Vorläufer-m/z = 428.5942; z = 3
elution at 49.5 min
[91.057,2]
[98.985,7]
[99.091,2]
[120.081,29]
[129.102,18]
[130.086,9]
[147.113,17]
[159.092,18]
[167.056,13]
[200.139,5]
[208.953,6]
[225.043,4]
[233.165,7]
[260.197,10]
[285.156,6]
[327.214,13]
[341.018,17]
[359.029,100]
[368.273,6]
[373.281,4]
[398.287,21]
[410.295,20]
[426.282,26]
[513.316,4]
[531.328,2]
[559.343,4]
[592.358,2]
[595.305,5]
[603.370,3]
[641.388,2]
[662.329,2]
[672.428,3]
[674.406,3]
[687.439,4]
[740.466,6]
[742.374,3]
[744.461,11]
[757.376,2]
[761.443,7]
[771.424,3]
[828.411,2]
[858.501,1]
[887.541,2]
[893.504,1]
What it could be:
  RIGVPSATEIIK	0.99
Modified residues: none
Source protein: Nucleolar RNA helicase 2 (Ddx21, Q9JIK5)
Organism: Mus musculus
Measured neutral mass: 1282.761 Da
Matched peaks: {"y1-H2O": 129.102, "y1-NH3": 130.086, "y1": 147.113, "y2": 260.197, "b3": 327.214, "y3": 373.281, "a4": 398.287, "b4": 426.282, "b6-H2O": 592.358, "y5": 603.370, "y6": 674.406, "y7": 761.443, "y8": 858.501}

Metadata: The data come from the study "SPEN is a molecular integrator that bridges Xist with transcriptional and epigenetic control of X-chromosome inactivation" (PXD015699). Sample from Mus musculus. The protease used was trypsin. Fragmentation: HCD; instrument: Q Exactive HF-X.